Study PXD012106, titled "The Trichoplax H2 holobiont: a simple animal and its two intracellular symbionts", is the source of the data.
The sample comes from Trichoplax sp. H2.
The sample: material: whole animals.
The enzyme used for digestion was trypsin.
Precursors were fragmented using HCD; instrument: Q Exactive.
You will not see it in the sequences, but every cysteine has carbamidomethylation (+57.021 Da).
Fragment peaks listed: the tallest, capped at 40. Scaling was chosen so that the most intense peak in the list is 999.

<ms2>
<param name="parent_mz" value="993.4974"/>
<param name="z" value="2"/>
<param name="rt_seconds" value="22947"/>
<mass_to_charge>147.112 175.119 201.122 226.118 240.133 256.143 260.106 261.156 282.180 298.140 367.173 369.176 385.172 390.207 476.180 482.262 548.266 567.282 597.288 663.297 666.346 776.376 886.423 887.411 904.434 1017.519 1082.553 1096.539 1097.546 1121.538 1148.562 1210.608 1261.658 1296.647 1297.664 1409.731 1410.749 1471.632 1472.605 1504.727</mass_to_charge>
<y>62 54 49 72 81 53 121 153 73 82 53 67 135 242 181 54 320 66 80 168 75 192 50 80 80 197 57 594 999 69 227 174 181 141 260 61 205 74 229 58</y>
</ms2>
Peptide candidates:
1. [Gln->pyro-Glu]-QKELDQLMLQLDGTENK: 99%
PTMs: cyclisation to pyroglutamate on the N-terminus | Monoisotopic mass: 1984.9776 Da | Precursor mass error: +1.4 ppm | Share of listed intensity explained: 34% | Backbone bonds with an ion: 12 of 16 | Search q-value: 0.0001 | Source protein: Enolase (TRIADDRAFT_37880, B3RZY5) | Protein positions: 91-107 | Precursor neutral mass: 1984.980 Da
Peak assignments:
y(1)	147.11
b(2)	240.13
y(2)	261.16
b(3)	369.18
b(4)	482.26
y(5)	548.27
b(5)	597.29
y(6)	663.30
y(7)	776.38
y(8)-H2O	886.42
y(8)-NH3	887.41
y(8)	904.43
y(9)	1017.52
b(9)	1082.55
y(10)	1148.56
b(10)	1210.61
y(13)	1504.73